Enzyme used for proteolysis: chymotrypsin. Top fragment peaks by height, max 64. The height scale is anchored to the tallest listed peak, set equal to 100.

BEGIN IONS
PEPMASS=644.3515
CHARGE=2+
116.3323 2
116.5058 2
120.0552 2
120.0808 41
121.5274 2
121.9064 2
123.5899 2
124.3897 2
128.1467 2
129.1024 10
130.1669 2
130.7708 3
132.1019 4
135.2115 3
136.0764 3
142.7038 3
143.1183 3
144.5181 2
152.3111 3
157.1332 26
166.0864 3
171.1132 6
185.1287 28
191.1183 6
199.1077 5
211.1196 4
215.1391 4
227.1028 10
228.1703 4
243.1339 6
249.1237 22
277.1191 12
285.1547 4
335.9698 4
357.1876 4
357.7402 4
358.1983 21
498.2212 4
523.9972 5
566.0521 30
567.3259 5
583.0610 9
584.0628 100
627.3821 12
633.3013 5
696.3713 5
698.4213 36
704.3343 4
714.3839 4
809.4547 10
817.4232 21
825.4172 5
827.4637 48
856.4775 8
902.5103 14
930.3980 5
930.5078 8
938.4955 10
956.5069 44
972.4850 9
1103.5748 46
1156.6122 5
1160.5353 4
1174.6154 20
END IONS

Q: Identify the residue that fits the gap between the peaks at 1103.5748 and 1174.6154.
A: The gap comes to 71.0406. The residue that fits is alanine (A), residue mass 71.0371.

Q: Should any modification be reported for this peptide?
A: No, none to report.

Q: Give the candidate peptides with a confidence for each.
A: LAFEEARLPEL
Match confidence: very high

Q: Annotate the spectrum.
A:
  827.4637 y7
  1103.5748 y9
  956.5069 y8
  120.0808 F immonium
  698.4213 y6
  185.1287 b2
  157.1332 a2
  249.1237 int FE-CO
  358.1983 y3
  817.4232 b7
  1174.6154 y10
  902.5103 a8
  627.3821 y5
  277.1191 int FE
  938.4955 y8-H2O
  227.1028 int PE
  809.4547 y7-H2O
  930.5078 b8
  243.1339 y2-H2O
  199.1077 int PE-CO
  1156.6122 b10
  357.1876 int EAR
  132.1019 y1